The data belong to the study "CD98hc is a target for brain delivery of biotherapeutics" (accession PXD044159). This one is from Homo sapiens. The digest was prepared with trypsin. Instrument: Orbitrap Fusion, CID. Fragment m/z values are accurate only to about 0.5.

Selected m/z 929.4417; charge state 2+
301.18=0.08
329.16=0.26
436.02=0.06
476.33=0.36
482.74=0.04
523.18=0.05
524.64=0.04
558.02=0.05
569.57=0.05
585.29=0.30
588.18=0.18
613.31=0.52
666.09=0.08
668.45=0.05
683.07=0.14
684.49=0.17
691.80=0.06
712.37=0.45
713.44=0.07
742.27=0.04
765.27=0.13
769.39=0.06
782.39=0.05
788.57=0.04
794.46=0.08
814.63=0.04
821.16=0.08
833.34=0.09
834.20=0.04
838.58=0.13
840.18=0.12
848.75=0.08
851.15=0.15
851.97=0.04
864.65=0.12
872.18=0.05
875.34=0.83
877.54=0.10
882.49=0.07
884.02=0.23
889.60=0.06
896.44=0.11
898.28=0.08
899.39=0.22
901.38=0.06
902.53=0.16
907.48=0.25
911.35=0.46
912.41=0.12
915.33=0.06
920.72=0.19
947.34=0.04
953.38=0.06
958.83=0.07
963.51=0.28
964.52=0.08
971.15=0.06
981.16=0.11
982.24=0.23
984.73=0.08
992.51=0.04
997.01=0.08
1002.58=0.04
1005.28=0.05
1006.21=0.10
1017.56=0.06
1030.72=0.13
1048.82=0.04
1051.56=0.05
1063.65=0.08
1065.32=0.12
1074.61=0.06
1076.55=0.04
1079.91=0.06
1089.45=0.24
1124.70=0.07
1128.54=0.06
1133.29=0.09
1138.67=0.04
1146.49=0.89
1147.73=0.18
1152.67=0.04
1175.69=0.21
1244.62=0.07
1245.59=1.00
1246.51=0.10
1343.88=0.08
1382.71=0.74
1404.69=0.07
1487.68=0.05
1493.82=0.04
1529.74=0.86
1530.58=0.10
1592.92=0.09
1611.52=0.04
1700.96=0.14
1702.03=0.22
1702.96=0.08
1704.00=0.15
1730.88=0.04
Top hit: (+229.16)-VFHVGC(+57.02)FVC(+57.02)STC(+57.02)R
ID confidence: confident, 99%
Modifications: a TMT 6/10/11-plex tag on the N-terminus, carbamidomethylation on C6, carbamidomethylation on C9 and carbamidomethylation on C12
Formula: C77[13C]4H125N22[15N]O21S3
Calculated monoisotopic mass: 1856.8687 Da
Precursor mass error: +0.1 ppm
Bonds covered: 8 of 12
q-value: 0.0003
From protein: Thyroid receptor-interacting protein 6 (TRIP6, Q15654)
Neutral mass: 1856.869 Da
Matched peaks: a1 301.18, b1 329.16, b2 476.33, y4 523.18, a3 585.29, b3 613.31, y5 or y11-H2O^2 683.07, a4 684.49, y11^2 691.80, b4 712.37, b4 iso1 713.44, y6-NH3 or y12^2 765.27, b5 769.39, y6 782.39, parent-H2O^2 920.72, b7 1076.55, y8 1089.45, y9-H2O 1128.54, y9 1146.49, b8 1175.69, y10 1245.59, y10 iso1 1246.51, y11 1382.71, b10-H2O 1404.69, y12 1529.74, y12 iso1 1530.58